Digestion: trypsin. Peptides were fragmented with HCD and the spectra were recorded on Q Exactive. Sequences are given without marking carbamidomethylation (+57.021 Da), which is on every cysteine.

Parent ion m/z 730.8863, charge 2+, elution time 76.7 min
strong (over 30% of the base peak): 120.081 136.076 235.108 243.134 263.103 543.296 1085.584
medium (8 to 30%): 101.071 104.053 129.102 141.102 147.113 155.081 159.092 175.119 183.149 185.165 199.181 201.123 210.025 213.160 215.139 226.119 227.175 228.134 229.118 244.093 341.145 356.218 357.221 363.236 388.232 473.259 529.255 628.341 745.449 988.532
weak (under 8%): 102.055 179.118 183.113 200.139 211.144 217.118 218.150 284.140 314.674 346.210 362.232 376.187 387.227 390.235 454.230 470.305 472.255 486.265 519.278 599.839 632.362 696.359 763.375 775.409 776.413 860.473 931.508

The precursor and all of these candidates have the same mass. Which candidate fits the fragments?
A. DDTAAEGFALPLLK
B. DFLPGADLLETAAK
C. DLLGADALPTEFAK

B, namely DFLPGADLLETAAK. Matches (b and y ions) = 1 for A, 14 for B and 3 for C.

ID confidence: 99%
Peak identities: y1 147.113, y2 218.150, y4 390.235, y5 519.278, y6 632.362, y7 745.449, y8 860.473, y9 931.508, y10 988.532, y11 1085.584, y11 2+ 543.296, y12 2+ 599.839, b2 263.103, b3 376.187, y1-H2O 129.102, y2-H2O 200.139, y2-NH3 201.123, a2 235.108, int(PG) 155.081, int(LP-CO) 183.149, int(LL-CO) 199.181, int(LP) 211.144, int(LE-CO) 215.139, int(PGA) 226.119, int(LL) 227.175, int(DL) 229.118, int(LE) 243.134, int(GAD) 244.093, int(PGAD) 341.145, int(LLE) 356.218, int(PGADL) 454.230, imm(E) 102.055, imm(F) 120.081